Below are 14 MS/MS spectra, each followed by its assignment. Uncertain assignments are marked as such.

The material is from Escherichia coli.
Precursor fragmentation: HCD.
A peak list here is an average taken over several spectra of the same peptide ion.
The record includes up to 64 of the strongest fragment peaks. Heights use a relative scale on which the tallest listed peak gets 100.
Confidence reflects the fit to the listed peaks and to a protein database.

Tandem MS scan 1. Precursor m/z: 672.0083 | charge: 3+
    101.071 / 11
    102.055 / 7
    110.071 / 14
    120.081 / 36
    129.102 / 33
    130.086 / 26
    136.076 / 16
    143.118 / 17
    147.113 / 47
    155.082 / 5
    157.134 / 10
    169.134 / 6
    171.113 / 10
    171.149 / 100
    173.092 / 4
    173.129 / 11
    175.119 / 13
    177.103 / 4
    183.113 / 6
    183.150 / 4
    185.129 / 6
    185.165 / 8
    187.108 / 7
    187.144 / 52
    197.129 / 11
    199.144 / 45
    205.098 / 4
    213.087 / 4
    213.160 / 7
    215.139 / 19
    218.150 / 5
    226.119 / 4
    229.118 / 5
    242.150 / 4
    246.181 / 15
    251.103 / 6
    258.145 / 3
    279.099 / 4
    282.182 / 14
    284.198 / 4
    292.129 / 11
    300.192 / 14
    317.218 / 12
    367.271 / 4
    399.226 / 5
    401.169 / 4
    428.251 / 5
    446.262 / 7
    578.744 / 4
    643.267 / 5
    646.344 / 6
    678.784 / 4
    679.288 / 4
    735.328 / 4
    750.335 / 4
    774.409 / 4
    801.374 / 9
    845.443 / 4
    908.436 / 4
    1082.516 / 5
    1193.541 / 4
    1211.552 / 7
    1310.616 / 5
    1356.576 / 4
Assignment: VVTLSGFVESQAQAEEAVK and a sodium ion in place of a proton (+21.982 Da), position not fixed by the fragments
Match probability: 99%
Runners-up: none in contention
Ion assignments: 171.149 -> a2, 187.144 -> TL-28 internal, 147.113 -> y1, 199.144 -> b2, 120.081 -> imm F, 129.102 -> y1-18, 130.086 -> y1-17, 215.139 -> TL internal, 143.118 -> AV-28 internal, 246.181 -> y2, 282.182 -> b3-18, 300.192 -> b3, 317.218 -> y3, 197.129 -> TL-18 internal, 101.071 -> imm Q, 292.129 -> SGF internal, 171.113 -> AV internal, 801.374 -> y15^2, 102.055 -> imm E, 446.262 -> y4, 1211.552 -> y11, 251.103 -> VE(na) internal, 646.344 -> y6, 1310.616 -> y12, 428.251 -> y4-18, 205.098 -> GF internal, 845.443 -> y8, 908.436 -> y17^2, 177.103 -> GF-28 internal, 1193.541 -> y11-18, 401.169 -> AEEA internal, 258.145 -> LSG internal

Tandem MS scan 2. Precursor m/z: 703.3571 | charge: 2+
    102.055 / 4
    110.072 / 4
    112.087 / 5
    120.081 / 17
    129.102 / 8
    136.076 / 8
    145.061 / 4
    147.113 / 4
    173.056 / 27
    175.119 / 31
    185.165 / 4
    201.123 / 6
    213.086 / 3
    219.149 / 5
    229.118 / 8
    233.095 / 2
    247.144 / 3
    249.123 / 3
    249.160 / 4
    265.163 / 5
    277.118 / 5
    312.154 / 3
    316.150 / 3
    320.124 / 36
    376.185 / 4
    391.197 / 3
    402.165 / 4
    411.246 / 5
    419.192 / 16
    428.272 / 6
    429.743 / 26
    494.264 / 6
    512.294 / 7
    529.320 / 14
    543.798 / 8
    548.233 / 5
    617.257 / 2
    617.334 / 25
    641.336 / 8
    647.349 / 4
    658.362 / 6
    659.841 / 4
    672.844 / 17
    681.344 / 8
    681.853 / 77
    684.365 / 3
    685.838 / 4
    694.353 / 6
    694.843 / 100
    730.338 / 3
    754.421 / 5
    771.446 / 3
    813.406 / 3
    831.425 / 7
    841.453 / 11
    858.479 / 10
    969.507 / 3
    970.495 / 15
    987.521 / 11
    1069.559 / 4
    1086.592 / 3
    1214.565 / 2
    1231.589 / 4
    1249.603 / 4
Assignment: (carb)-EFVESLETPRR
Match probability: 99%
Runners-up: none in contention
Ion assignments: 694.843 -> p-17^2, 320.124 -> b2, 175.119 -> y1, 173.056 -> b1, 429.743 -> y7^2, 617.334 -> y10^2, 120.081 -> imm F, 419.192 -> b3, 970.495 -> y8-17, 529.320 -> y4, 841.453 -> y7-17, 987.521 -> y8, 858.479 -> y7, 641.336 -> y5-17, 543.798 -> y9^2, 229.118 -> VE internal, 512.294 -> y4-17, 494.264 -> y8^2, 694.353 -> p-18^2, 428.272 -> y3, 658.362 -> y5, 201.123 -> SL internal, 219.149 -> FV-28 internal, 411.246 -> y3-17, 548.233 -> b4, 112.087 -> imm R-17, 754.421 -> y6-17, 102.055 -> imm E, 145.061 -> a1, 1069.559 -> y9-17, 376.185 -> FVE internal, 1231.589 -> b10, 771.446 -> y6, 247.144 -> FV internal, 1086.592 -> y9, 391.197 -> a3, 316.150 -> VES internal, 969.507 -> y8-18, 730.338 -> b6-18, 1214.565 -> b10-17, 617.257 -> b5-18

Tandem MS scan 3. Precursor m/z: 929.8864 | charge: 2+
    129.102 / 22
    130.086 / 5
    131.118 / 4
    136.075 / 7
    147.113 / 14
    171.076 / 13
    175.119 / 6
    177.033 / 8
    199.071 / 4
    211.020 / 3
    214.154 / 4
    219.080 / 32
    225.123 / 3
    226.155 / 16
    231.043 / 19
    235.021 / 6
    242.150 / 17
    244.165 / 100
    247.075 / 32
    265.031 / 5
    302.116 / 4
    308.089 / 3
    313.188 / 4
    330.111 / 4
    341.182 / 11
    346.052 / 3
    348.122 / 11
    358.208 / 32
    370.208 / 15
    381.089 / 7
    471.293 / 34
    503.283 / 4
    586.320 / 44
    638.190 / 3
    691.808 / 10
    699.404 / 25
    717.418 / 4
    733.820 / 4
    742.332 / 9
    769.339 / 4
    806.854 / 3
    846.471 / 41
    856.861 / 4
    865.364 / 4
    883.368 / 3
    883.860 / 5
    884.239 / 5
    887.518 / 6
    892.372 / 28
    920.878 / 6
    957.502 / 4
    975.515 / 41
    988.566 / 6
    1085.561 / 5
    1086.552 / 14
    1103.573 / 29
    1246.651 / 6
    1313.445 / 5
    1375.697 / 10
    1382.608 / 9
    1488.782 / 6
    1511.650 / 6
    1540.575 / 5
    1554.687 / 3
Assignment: DMTC(gsh)QEFIDLNPK
Match probability: 99%
Runners-up: none in contention
Ion assignments: 244.165 -> y2, 586.320 -> y5, 846.471 -> y7, 975.515 -> y8, 471.293 -> y4, 219.080 -> a2, 358.208 -> y3, 247.075 -> b2, 1103.573 -> y9, 699.404 -> y6, 129.102 -> y1-18, 226.155 -> y2-18, 147.113 -> y1, 1086.552 -> y9-17, 341.182 -> y3-17, 348.122 -> b3, 920.878 -> p-18^2, 1511.650 -> y10, 1085.561 -> y9-18, 130.086 -> y1-17, 330.111 -> b3-18, 957.502 -> y8-18, 806.854 -> y11^2, 638.190 -> TC(gsh)Q internal

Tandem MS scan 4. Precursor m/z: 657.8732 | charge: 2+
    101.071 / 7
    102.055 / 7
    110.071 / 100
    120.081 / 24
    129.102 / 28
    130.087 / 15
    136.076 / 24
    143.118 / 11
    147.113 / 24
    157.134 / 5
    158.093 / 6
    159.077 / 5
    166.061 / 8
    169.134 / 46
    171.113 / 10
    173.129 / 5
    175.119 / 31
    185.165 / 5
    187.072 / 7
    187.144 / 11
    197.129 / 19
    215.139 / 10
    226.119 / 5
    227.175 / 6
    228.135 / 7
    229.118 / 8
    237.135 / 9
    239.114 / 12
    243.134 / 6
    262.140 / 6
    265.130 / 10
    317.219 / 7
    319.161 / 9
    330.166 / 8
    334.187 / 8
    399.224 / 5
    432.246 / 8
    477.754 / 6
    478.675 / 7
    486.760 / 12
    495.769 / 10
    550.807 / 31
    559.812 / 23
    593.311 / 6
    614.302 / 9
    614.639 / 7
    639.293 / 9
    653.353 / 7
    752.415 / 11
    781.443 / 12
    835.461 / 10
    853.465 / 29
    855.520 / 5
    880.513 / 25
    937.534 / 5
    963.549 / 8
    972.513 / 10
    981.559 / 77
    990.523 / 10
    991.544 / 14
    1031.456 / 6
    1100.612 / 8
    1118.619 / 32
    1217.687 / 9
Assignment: PVHTVTLLLGDK + a sodium ion in place of a proton (+21.982 Da) (site open)
Match probability: 99%
Runners-up: none in contention
Ion assignments: 110.071 -> imm H, 981.559 -> y9, 169.134 -> a2, 1118.619 -> y10, 550.807 -> y10-18^2, 129.102 -> y1-18, 880.513 -> y8, 147.113 -> y1, 559.812 -> y10^2, 197.129 -> b2, 130.087 -> y1-17, 239.114 -> HT internal, 781.443 -> y7, 143.118 -> LG-28 internal, 187.144 -> TL-28 internal, 171.113 -> LG internal, 215.139 -> TL internal, 237.135 -> VH internal, 1217.687 -> y11, 963.549 -> y9-18, 1100.612 -> y10-18, 334.187 -> b3, 432.246 -> y8-17^2, 227.175 -> LL internal

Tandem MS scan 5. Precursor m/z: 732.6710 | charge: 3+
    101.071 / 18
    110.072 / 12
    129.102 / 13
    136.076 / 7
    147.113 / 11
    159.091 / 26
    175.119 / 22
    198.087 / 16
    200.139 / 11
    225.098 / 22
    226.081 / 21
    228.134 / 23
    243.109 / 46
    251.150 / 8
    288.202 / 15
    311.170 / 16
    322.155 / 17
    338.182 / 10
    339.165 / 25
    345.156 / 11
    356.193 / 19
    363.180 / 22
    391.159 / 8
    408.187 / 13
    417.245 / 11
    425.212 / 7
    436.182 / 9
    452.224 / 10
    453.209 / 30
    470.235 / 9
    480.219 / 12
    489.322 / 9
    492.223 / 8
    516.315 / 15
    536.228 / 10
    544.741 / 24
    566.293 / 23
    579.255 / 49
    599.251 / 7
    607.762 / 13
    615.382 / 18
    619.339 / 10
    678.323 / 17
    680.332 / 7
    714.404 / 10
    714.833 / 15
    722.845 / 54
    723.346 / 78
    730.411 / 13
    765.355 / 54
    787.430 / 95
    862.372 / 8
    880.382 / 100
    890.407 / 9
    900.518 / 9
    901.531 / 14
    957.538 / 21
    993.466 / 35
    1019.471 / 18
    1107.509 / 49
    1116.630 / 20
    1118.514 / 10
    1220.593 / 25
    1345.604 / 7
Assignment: LHVHDENNEC(triox)GIGDVVEIR
Match probability: 99%
Runners-up: none in contention
Ion assignments: 787.430 -> y7, 544.741 -> b9^2, 228.134 -> GIG internal, 175.119 -> y1, 957.538 -> y9, 615.382 -> y5, 288.202 -> y2, 516.315 -> y4, 730.411 -> y6, 480.219 -> b8^2, 110.072 -> imm H, 417.245 -> y3, 536.228 -> b9-17^2, 900.518 -> y8, 251.150 -> b2

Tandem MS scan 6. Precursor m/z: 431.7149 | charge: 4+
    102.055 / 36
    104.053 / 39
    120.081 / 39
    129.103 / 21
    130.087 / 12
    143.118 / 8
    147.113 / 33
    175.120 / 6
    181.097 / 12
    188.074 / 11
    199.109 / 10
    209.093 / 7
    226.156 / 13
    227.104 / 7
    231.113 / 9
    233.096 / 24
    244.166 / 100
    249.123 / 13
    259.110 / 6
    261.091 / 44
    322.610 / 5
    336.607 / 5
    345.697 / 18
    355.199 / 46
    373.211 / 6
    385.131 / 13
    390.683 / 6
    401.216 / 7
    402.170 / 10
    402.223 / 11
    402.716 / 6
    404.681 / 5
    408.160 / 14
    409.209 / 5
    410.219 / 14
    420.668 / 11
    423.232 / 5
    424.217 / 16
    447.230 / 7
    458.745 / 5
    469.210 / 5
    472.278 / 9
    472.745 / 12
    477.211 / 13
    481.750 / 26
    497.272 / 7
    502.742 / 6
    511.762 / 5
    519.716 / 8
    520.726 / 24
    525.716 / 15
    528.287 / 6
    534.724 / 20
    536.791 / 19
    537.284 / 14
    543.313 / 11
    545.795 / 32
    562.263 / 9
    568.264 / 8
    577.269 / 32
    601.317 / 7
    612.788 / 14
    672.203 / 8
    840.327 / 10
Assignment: MEFPEPVISIAVEPK, carrying a potassium ion in place of a proton (+37.956 Da) at an undetermined site
Match probability: 99%
Runners-up: none in contention
Ion assignments: 244.166 -> y2, 355.199 -> y3-18, 261.091 -> b2, 104.053 -> imm M, 120.081 -> imm F, 102.055 -> imm E, 147.113 -> y1, 233.096 -> a2, 129.103 -> y1-18, 408.160 -> b3, 477.211 -> E(k)PVI internal, 226.156 -> y2-18, 130.087 -> y1-17, 543.313 -> y5, 472.278 -> y4, 601.317 -> y11-18^2, 373.211 -> y3

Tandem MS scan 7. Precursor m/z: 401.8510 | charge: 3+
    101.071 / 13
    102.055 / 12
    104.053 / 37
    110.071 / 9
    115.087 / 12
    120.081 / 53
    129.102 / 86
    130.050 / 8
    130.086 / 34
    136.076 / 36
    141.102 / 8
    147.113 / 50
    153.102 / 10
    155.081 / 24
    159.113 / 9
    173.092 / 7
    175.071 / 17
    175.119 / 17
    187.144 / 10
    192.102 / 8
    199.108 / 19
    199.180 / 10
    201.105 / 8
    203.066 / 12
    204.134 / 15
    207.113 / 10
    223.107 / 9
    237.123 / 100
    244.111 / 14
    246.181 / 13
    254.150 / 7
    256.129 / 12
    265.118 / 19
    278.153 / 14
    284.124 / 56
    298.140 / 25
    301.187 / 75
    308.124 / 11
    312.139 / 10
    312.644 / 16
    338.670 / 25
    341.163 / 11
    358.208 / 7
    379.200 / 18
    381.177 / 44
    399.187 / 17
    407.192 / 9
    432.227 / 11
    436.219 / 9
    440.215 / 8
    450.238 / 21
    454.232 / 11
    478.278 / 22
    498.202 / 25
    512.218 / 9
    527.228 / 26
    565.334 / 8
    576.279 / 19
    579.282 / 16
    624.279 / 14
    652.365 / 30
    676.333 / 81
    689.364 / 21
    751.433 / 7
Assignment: PGEPM(ox)PEATMK
Match probability: 98%
Runners-up: none in contention
Ion assignments: 129.102 -> y1-18, 676.333 -> y6, 284.124 -> b3, 147.113 -> y1, 381.177 -> b4, 104.053 -> imm M, 130.086 -> y1-17, 338.670 -> y6^2, 298.140 -> PEA internal, 155.081 -> b2, 450.238 -> y4, 379.200 -> y3, 399.187 -> PEAT internal, 579.282 -> y5, 278.153 -> y2, 102.055 -> imm E, 256.129 -> a3, 432.227 -> y4-18

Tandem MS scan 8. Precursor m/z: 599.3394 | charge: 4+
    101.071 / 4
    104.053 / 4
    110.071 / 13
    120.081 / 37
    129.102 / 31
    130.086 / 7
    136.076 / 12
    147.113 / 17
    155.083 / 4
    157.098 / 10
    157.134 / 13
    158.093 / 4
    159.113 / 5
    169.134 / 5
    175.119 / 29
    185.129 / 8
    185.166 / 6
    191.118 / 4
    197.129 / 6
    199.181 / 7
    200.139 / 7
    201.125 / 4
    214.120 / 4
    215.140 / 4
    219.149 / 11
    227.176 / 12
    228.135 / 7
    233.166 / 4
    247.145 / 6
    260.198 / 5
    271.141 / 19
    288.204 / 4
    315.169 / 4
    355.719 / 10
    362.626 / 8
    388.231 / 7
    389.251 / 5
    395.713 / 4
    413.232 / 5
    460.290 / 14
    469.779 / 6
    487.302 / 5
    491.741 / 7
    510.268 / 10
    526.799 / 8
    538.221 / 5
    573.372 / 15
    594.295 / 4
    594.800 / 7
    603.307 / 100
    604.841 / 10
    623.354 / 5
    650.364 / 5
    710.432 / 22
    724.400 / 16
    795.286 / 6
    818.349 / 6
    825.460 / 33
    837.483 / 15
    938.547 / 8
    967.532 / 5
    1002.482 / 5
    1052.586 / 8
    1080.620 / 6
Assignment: MRIVM(ox)AELLLGVNIDHIATLR
Match probability: 55%
Runners-up: M(ox)RIVMAELLLGVNIDHIATLR, 40%
Ion assignments (best match): 825.460 -> y7, 175.119 -> y1, 710.432 -> y6, 271.141 -> GVN internal, 573.372 -> y5, 460.290 -> y4, 110.071 -> imm H, 604.841 -> y11^2, 355.719 -> y6^2, 1052.586 -> y9, 526.799 -> y9^2, 938.547 -> y8, 469.779 -> y8^2, 413.232 -> y7^2, 389.251 -> y3, 104.053 -> imm M, 315.169 -> b5-18^2, 158.093 -> y1-17, 288.204 -> y2

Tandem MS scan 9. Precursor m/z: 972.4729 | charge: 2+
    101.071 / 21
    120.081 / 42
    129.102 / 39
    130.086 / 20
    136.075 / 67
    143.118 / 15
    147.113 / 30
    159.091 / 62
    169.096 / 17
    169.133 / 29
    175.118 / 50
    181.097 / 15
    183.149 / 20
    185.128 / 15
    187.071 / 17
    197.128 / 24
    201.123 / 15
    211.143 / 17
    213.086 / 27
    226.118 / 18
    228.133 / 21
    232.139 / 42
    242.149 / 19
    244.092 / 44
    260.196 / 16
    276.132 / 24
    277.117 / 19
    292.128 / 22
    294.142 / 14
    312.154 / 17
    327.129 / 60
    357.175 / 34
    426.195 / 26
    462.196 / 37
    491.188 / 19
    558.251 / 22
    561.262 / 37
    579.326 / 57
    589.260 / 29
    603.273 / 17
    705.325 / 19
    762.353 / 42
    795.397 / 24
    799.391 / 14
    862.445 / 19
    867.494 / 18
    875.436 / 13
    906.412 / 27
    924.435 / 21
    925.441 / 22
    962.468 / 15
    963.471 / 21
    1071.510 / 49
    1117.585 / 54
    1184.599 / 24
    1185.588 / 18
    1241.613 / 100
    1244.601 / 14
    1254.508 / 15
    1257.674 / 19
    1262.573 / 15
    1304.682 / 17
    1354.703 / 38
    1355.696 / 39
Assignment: VPDNYIGLF(deam)ETDSGFLR
Match probability: 99%
Runners-up: none in contention
Ion assignments: 136.075 -> imm Y, 327.129 -> PDN internal, 579.326 -> y5, 175.118 -> y1, 120.081 -> imm F, 1355.696 -> y12, 561.262 -> a5, 589.260 -> b5, 169.133 -> a2, 906.412 -> y8-18, 426.195 -> b4, 795.397 -> y7, 197.128 -> b2, 925.441 -> y8 iso1, 292.128 -> SGF internal, 924.435 -> y8, 963.471 -> p-18^2, 1185.588 -> y10, 312.154 -> b3, 603.273 -> PDNYI internal, 294.142 -> b3-18

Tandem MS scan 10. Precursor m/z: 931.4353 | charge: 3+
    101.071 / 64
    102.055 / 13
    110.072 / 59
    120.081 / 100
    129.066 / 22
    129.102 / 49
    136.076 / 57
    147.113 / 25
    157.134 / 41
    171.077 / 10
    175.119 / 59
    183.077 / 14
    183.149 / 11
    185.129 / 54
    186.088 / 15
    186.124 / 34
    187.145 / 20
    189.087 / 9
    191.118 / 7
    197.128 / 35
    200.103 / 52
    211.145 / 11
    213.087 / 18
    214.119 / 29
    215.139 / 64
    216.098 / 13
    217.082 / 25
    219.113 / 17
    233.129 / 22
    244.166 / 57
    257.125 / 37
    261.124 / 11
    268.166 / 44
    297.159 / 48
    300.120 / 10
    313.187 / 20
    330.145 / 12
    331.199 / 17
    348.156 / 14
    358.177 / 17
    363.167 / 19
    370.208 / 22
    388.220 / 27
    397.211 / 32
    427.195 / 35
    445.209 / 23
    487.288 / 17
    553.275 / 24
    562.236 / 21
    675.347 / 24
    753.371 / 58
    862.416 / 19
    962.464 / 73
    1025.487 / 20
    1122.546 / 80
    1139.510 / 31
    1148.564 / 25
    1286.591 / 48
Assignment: TDTFLFHYNF(deam)PPYSVGETGMVGSPK
Match probability: 99%
Runners-up: none in contention
Ion assignments: 120.081 -> imm F, 962.464 -> y10, 110.072 -> imm H, 753.371 -> y15^2, 244.166 -> y2, 136.076 -> imm Y, 129.102 -> y1-18, 1139.510 -> b9, 388.220 -> y4, 217.082 -> b2, 1148.564 -> y12, 147.113 -> y1, 675.347 -> y7, 445.209 -> PPYS internal, 370.208 -> y4-18, 562.236 -> FHYN internal, 313.187 -> y3-18, 1025.487 -> b8, 862.416 -> b7, 331.199 -> y3, 487.288 -> y5, 358.177 -> PPY internal, 348.156 -> PYS internal, 102.055 -> imm E, 330.145 -> PYS-18 internal, 300.120 -> b3-18, 189.087 -> a2

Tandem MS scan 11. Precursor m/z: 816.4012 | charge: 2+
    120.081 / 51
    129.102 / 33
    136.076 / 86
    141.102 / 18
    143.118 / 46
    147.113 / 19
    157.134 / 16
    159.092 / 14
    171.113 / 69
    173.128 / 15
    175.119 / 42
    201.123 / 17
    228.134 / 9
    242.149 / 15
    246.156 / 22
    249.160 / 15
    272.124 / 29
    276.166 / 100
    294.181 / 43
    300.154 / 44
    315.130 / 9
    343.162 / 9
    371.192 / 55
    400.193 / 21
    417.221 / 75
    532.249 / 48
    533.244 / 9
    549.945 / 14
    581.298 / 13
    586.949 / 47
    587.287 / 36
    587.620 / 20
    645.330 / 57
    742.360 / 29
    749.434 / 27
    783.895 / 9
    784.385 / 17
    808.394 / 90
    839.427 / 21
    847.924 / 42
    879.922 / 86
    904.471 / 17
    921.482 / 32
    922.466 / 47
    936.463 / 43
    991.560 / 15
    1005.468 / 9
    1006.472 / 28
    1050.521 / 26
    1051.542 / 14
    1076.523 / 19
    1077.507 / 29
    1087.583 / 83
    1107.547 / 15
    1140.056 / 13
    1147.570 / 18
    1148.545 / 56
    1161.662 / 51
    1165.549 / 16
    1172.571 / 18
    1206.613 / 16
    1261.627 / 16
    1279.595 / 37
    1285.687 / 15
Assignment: VAEAIAASF(deam)GSFADFK
Match probability: 99%
Runners-up: none in contention
Ion assignments: 276.166 -> y2-18, 171.113 -> b2, 1148.545 -> y11, 371.192 -> b4, 120.081 -> imm F, 143.118 -> a2, 300.154 -> b3, 294.181 -> y2, 129.102 -> y1-18, 1077.507 -> y10, 272.124 -> AEA internal, 1006.472 -> y9, 147.113 -> y1, 1261.627 -> y12, 1005.468 -> b11

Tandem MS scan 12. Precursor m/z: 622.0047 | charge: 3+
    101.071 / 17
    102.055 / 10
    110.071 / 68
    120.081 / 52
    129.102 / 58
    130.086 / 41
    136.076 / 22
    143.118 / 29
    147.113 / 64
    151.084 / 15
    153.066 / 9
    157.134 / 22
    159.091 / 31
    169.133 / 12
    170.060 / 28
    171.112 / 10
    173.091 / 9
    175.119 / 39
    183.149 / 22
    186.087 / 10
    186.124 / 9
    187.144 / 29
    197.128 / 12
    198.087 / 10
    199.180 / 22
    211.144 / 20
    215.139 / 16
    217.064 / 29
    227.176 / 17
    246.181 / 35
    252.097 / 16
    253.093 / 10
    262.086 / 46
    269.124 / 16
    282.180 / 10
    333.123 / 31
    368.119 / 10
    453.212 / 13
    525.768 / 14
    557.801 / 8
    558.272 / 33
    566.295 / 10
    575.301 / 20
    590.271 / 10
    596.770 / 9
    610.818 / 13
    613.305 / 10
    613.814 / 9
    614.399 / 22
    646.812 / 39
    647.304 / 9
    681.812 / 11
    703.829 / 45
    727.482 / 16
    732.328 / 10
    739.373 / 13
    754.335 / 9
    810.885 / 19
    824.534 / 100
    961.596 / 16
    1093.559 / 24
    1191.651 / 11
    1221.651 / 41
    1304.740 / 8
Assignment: M(ox)N(deam)AIIIDDHPLAIAAIR
Match probability: 90%
Runners-up: none in contention
Ion assignments: 824.534 -> y8, 110.071 -> imm H, 175.119 -> y1, 614.399 -> y6, 727.482 -> y7, 961.596 -> y9, 1191.651 -> y11, 1304.740 -> y12

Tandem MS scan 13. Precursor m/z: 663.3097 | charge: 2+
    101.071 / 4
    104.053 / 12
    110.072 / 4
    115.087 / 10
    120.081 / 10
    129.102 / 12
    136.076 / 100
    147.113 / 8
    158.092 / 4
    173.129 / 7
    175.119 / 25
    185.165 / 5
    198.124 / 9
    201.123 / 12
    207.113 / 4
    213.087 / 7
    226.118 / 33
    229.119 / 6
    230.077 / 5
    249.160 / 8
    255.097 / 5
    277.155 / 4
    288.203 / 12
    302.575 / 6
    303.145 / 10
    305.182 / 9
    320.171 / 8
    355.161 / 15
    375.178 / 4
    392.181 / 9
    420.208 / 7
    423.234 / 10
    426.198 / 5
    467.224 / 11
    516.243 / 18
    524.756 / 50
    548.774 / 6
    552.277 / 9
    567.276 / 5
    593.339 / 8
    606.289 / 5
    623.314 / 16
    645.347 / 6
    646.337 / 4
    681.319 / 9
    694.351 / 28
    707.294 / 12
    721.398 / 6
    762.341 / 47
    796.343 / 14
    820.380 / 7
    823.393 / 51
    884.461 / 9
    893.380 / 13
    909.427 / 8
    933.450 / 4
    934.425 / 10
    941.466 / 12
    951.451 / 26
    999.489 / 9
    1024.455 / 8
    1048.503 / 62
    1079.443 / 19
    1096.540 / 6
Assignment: (carb)-AYPQEAAEFTR
Match probability: 99%
Runners-up: none in contention
Ion assignments: 136.076 -> imm Y, 1048.503 -> y9, 823.393 -> y7, 524.756 -> y9^2, 226.118 -> PQ internal, 694.351 -> y6, 951.451 -> y8, 175.119 -> y1, 516.243 -> y9-17^2, 623.314 -> y5, 355.161 -> PQE internal, 467.224 -> y8-18^2, 934.425 -> y8-17, 120.081 -> imm F, 423.234 -> y3, 198.124 -> PQ-28 internal, 552.277 -> y4, 606.289 -> y10^2, 426.198 -> PQEA internal, 158.092 -> y1-17, 933.450 -> y8-18, 101.071 -> imm Q

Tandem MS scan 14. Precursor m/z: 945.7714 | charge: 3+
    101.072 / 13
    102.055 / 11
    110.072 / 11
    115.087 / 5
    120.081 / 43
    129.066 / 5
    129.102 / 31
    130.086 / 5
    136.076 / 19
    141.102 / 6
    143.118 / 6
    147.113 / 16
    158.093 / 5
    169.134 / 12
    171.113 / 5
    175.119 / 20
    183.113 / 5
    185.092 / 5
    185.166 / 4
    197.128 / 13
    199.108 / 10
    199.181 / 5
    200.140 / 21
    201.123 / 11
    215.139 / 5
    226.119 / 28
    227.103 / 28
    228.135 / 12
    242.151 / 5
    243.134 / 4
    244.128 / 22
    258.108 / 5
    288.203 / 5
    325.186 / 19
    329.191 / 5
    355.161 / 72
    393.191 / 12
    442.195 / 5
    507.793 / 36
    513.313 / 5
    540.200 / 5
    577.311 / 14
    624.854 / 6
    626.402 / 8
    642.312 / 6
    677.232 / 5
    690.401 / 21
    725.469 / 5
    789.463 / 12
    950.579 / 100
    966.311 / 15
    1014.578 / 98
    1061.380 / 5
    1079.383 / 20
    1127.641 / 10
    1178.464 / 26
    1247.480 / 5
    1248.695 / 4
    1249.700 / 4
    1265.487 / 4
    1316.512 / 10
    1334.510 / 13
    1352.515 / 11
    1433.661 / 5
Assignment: EC(cm)SHYC(cm)ELVSSPEQIPQVLAIAM(ox)R
Match probability: 90%
Runners-up: none in contention
Ion assignments: 950.579 -> y9-64, 1014.578 -> y9, 355.161 -> PEQ internal, 507.793 -> y9^2, 690.401 -> y6, 175.119 -> y1, 136.076 -> imm Y, 325.186 -> PQV internal, 577.311 -> y5, 101.072 -> imm Q, 393.191 -> y3, 789.463 -> y7, 110.072 -> imm H, 102.055 -> a1, 626.402 -> y6-64, 725.469 -> y7-64, 158.093 -> y1-17, 442.195 -> SPEQ internal, 329.191 -> y3-64, 513.313 -> y5-64